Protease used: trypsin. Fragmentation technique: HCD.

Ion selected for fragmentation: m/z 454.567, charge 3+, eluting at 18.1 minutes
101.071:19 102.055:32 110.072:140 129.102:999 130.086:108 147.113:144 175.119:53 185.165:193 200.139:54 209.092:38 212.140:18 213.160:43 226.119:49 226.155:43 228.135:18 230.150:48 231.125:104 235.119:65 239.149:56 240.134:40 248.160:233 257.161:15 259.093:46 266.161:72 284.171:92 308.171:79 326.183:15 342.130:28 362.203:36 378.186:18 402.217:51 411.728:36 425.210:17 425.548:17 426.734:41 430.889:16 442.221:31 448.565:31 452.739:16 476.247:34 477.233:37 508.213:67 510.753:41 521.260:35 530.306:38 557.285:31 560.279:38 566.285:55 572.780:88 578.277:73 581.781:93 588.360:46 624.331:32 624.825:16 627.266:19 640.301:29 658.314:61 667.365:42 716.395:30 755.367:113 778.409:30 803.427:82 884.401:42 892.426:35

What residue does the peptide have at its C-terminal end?
Lysine, written K.

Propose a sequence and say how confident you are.
AKEETPKTDNTK
Confidence: 99%

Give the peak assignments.
102.055,imm E
129.102,y1-H2O
130.086,y1-NH3
147.113,y1
200.139,b2
230.150,y2-H2O
248.160,y2
362.203,y3
402.217,y7 2+
430.889,y11 3+
448.565,precursor-H2O 3+
452.739,y8 2+
477.233,y4
572.780,y10-H2O 2+
578.277,y5
581.781,y10 2+
803.427,y7